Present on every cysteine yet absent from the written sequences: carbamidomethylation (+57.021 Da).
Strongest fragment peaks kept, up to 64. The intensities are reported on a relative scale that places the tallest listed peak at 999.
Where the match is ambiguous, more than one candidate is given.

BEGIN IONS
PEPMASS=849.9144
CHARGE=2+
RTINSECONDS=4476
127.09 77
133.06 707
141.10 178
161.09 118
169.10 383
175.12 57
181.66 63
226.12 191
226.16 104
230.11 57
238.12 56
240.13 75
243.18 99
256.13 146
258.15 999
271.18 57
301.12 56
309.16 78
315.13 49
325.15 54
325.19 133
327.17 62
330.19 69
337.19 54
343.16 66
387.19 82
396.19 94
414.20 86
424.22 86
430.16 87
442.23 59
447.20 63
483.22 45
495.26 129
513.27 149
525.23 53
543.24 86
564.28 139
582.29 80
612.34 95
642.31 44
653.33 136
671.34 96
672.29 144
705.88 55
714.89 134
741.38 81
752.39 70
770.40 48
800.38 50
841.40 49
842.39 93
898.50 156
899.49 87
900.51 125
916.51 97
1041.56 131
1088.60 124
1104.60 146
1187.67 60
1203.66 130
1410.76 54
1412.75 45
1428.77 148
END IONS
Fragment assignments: y2 +AA = 161.09, y3 +P = 258.15, y4 +E = 387.19, y8 = 800.38, b3 +SAP = 256.13, b4 +A = 327.17, b5 +S = 414.20, b8 +SVA = 671.34, y3-H2O = 240.13, b3-H2O = 238.12, b4-H2O = 309.16, b5-H2O = 396.19, b6-H2O = 483.22, b7-H2O = 582.29, b8-H2O = 653.33, b9-H2O = 752.39, parent-NH3++ = 841.40, int DGQ = 301.12, int GQE = 315.13, int PASS = 343.16, int DGQE = 430.16, int PASSV = 442.23, int PASSVA = 513.27
Peptide call: SAPASSVAVELDGQEPAA, probability 0.95
Modifications: none
Calculated monoisotopic mass: 1697.8108 Da
Precursor error: +2.0 ppm
Intensity explained: 37%
Backbone bonds with an ion: 8 of 17
Source protein: Probable conserved transmembrane protein (Rv3843c, P96235)
Protein positions: 325-342
Species: Mycobacterium tuberculosis
Order not fixed by the main ion series: S1-P3, S6-A8, V9-E10, L11-Q14

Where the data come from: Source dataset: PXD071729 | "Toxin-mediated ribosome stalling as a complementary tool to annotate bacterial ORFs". The material is from Mycobacterium tuberculosis H37Rv. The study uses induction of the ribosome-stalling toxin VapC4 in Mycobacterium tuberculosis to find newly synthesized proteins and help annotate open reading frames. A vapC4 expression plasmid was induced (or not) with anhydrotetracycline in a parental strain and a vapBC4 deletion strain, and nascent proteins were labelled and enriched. The digest was prepared with trypsin. Mass spectrometer used: Orbitrap Eclipse.